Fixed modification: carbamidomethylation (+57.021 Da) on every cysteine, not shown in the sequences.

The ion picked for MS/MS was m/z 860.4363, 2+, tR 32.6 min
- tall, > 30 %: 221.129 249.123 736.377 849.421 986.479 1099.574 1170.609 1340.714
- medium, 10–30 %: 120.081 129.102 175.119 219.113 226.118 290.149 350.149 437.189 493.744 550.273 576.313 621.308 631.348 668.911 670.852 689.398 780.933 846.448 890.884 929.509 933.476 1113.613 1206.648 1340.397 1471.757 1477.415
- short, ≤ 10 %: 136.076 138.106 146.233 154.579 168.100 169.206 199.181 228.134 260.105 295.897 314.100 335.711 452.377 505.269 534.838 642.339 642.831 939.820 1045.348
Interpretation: TFMGLALHCIASVGSR, probability 0.99
PTMs: only the fixed ones | Theoretical neutral mass: 1718.8596 Da | Matched intensity: 63% | From protein: AP-2 complex subunit alpha-2 (AP2A2, O94973) | Neutral mass: 1718.858 Da | Order not shown by the fragments: T1-F2, S12-S15
Peak annotations:
986.479: y(9)
1170.609: y(11)
849.421: y(8)
1099.574: y(10)
736.377: y(14)^2
249.123: b(2)
1340.714: y(13)
221.129: a(2)
670.852: y(13)^2
175.119: y(1)
437.189: b(4)
120.081: immonium F
576.313: y(6)
550.273: b(5)
1471.757: y(14)
689.398: y(7)
621.308: b(6)
493.744: y(9)^2
642.339: y(12)^2
505.269: y(5)

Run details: The biological material was derived from Homo sapiens. Fragment ions were generated by HCD.